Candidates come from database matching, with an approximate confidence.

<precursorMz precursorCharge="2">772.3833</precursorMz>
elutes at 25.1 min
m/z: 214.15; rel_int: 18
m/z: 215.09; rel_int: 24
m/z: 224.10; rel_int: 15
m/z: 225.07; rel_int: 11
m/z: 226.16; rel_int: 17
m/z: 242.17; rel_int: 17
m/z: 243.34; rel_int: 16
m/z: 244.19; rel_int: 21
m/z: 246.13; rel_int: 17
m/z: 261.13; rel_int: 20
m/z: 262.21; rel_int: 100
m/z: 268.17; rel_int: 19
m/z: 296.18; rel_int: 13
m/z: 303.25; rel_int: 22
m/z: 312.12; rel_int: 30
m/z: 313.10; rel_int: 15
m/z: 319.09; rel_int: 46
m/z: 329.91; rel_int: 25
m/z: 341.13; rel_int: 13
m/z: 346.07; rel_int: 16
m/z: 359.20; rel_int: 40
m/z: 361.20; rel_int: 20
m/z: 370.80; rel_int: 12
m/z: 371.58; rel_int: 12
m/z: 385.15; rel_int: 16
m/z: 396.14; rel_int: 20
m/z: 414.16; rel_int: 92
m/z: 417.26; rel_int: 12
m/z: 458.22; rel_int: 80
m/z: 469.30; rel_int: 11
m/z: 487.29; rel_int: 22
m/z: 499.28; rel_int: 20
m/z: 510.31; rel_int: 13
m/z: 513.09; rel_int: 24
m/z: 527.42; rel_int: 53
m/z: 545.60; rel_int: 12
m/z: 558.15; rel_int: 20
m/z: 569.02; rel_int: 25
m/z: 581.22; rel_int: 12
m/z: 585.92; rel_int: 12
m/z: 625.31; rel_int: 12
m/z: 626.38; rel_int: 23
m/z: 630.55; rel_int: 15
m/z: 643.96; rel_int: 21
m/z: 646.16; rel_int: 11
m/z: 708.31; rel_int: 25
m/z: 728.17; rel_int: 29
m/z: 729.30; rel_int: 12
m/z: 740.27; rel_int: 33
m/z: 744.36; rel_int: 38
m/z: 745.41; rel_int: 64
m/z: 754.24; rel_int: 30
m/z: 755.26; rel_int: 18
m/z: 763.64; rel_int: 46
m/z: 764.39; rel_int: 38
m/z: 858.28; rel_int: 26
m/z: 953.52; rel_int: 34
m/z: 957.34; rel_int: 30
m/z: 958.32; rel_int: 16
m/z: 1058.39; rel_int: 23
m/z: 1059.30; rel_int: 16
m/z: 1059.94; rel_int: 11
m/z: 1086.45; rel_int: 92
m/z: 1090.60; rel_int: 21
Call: ENRTEDIVEPVDK
Chance of being right: 0.99
Molecular formula: C64H106N18O26; Monoisotopic mass: 1542.7526 Da; Precursor error: -0.3 ppm; Matched intensity: 33%; Protein match: Flagellar M-ring protein (fliF, P23447); Protein's organism: Bacillus subtilis; Neutral mass: 1542.752 Da
Peak assignments:
226.16  b2-H2O
244.19  b2
262.21  y2
361.20  y3
458.22  y4
728.17  b6-NH3
729.30  b6-NH3 iso1
745.41  b6
763.64  prec-H2O²⁺
858.28  b7
957.34  b8
958.32  b8 iso1
1086.45  b9

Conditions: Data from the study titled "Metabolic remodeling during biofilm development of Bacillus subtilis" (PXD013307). Organism(s): Bacillus subtilis subsp. subtilis NCIB 3610 = ATCC 6051 = DSM 10. The sample: strain: NCIB 3610; material: pellicle biofilm cells; time: 28 h. The proteins underwent trypsin digestion. Fragmentation mode: HCD. Fragment masses are of low resolution, good to about 0.5 m/z.